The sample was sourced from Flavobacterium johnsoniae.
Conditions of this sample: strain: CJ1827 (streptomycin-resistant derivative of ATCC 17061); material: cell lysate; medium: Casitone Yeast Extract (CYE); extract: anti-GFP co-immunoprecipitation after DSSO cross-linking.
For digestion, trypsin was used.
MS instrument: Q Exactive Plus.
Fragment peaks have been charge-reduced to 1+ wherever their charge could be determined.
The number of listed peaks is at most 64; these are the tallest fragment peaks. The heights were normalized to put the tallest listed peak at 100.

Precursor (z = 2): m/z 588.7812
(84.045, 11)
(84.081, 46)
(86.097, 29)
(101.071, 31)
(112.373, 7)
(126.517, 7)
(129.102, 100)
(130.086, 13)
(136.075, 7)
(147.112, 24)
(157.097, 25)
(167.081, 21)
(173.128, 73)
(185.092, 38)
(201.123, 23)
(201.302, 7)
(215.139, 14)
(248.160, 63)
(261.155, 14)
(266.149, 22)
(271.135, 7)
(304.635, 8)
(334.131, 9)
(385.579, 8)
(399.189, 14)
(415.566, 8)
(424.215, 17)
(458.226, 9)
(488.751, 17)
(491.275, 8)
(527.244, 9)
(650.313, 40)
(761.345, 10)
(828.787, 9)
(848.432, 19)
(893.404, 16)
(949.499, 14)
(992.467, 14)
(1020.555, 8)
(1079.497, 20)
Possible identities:
1. PSVDQPEYNK (99%)
Modified residues: none
Formula: C51H77N13O19
Calculated monoisotopic mass: 1175.5459 Da
Explained intensity: 59%
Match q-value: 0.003
Protein match: OmpA-OmpF porin, OOP family (SAMN05444388_104169, A0A1M6V170)
Position in protein: 29-38
Species: Flavobacterium johnsoniae
Measured neutral mass: 1175.548 Da
Residues whose order the peaks leave open: P6-E7
Ion assignments: {"Imm-E-H2O": 84.045, "Imm-K-NH3": 84.081, "Imm-Q": 101.071, "y1-H2O": 129.102, "y1-NH3": 130.086, "Imm-Y": 136.075, "y1": 147.112, "a2": 157.097, "b2-H2O": 167.081, "b2": 185.092, "y2": 261.155, "b3-H2O": 266.149, "b4": 399.189, "y3": 424.215, "b5": 527.244, "y5": 650.313, "y6-NH3": 761.345, "y7": 893.404, "y8": 992.467, "y9": 1079.497}